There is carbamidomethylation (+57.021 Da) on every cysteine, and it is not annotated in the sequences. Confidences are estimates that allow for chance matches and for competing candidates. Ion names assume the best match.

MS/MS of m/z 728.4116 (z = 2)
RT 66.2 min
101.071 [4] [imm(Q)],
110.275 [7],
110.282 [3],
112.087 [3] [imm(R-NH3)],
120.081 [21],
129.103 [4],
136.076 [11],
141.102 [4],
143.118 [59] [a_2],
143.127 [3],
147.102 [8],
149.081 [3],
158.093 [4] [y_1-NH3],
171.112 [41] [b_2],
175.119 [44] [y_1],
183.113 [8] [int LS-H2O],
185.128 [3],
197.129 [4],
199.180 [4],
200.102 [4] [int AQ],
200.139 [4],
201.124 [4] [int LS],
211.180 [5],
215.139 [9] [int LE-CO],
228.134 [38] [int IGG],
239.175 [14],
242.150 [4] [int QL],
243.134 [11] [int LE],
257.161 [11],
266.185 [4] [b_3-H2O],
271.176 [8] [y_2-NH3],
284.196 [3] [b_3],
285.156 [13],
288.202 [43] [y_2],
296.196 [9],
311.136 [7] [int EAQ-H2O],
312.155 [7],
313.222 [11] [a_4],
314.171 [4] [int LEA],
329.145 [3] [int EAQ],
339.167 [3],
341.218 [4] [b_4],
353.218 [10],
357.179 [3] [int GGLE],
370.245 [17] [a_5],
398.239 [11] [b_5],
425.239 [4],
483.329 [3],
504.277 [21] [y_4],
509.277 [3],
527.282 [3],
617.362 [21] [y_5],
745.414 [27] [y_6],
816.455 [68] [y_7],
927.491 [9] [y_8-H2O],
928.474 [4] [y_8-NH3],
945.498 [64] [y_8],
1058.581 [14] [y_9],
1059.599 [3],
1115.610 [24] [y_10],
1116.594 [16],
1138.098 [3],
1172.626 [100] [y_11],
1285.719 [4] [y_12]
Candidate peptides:
- GLIGGLEAQLSELR	99%
Modified residues: none
Formula: C63H110N18O21
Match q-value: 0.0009
Source protein: Keratin, type I cytoskeletal 15 (KRT15, P19012)
Species: Homo sapiens

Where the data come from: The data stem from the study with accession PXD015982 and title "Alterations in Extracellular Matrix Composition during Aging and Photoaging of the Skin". Organism of origin: Homo sapiens. Sample details: material: skin, inner arm (sun-protected). Digested with trypsin. Measurements were performed with LTQ Orbitrap Velos as the instrument.